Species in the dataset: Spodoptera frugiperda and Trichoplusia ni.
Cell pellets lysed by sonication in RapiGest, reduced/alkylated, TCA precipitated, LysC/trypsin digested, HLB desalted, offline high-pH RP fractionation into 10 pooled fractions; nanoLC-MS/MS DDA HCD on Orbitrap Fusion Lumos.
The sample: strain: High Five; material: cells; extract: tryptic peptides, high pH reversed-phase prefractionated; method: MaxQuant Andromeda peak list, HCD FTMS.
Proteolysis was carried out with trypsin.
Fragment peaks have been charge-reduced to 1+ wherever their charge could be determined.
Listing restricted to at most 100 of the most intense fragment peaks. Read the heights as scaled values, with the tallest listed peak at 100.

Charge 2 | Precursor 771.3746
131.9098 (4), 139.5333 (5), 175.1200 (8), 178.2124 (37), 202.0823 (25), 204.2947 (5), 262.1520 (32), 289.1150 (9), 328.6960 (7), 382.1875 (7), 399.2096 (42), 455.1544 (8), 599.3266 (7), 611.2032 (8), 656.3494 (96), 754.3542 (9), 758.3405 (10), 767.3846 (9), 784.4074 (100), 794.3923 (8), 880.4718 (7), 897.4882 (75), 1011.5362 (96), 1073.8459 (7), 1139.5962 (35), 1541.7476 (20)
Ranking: {"SNSNQNLQGTVHSR": "firm"}
Mods: none
Molecular formula: C60H100N24O24
Monoisotopic mass: 1540.7342 Da
Error: +0.3 ppm
Explained intensity: 85%
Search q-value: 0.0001
Source protein: THO complex subunit 4C (LOC113492789, A0A7E5VD91)
Residues: 148-161
Residues whose order the peaks leave open: S1-N2, T10-V11
Fragment ions: y1 (175.1200), b2 (202.0823), y2 (262.1520), b3 (289.1150), y3-NH3 (382.1875), y3 (399.2096), y5 (599.3266), y6 (656.3494), b7 (758.3405), y7-NH3 (767.3846), y7 (784.4074), y8-NH3 (880.4718), y8 (897.4882), y9 (1011.5362), y10 (1139.5962), prec (1541.7476)